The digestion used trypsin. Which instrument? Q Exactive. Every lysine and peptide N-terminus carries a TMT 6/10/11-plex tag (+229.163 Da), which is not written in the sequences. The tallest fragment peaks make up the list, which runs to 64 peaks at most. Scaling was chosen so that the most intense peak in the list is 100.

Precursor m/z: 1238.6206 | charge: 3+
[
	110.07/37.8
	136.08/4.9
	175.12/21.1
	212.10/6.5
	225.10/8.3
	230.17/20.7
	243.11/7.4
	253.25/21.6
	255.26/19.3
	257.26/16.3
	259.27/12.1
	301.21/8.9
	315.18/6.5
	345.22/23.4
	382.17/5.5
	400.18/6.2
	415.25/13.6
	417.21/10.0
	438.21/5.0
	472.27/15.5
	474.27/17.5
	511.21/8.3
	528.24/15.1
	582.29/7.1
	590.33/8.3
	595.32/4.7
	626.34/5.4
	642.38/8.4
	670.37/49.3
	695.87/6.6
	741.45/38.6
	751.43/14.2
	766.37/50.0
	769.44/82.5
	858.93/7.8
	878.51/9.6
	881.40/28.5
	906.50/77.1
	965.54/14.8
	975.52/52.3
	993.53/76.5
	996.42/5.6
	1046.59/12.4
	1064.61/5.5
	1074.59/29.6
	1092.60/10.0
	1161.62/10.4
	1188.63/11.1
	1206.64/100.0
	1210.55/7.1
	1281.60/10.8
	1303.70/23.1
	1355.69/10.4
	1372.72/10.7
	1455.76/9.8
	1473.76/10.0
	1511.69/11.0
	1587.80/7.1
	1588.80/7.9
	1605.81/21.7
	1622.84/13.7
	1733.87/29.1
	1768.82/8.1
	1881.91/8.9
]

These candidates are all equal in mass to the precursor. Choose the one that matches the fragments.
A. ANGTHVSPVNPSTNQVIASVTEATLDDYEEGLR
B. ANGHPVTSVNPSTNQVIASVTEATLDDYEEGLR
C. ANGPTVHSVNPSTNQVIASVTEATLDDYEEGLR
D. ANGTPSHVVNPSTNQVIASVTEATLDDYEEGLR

(C)
b and y ion matches: 21 for A, 22 for B, 24 for C and 22 for D.

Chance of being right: 0.99
Annotation: b10+ = 1206.64; b6+ = 769.44; b7+ = 906.50; b8+ = 993.53; b8-H2O+ = 975.52; y6+ = 766.37; b5+ = 670.37; a6+ = 741.45; imm H = 110.07; b9-H2O+ = 1074.59; b15+ = 1733.87; y7+ = 881.40; y3+ = 345.22; b11+ = 1303.70; b14+ = 1605.81; y1+ = 175.12; whole tag = 230.17; y4+ = 474.27; b3+ = 472.27; int(PSTNQ) = 528.24; a8+ = 965.54; b6-H2O+ = 751.43; b2+ = 415.25; b10-H2O+ = 1188.63; y13+ = 1511.69; y11+ = 1281.60; b12-H2O+ = 1372.72; b13-H2O+ = 1473.76; b9+ = 1092.60; a7+ = 878.51; y17+ = 1881.91; b1+ = 301.21; a5+ = 642.38; int(HS) = 225.10; y16+ = 1768.82; b14-NH3+ = 1588.80; b15-NH3++ = 858.93; int(NQ) = 243.11; b14-H2O+ = 1587.80; y10+ = 1210.55; b12++ = 695.87; int(NP) = 212.10; int(NPST) = 400.18; y8+ = 996.42; a9+ = 1064.61; int(HSVN) = 438.21; imm Y = 136.08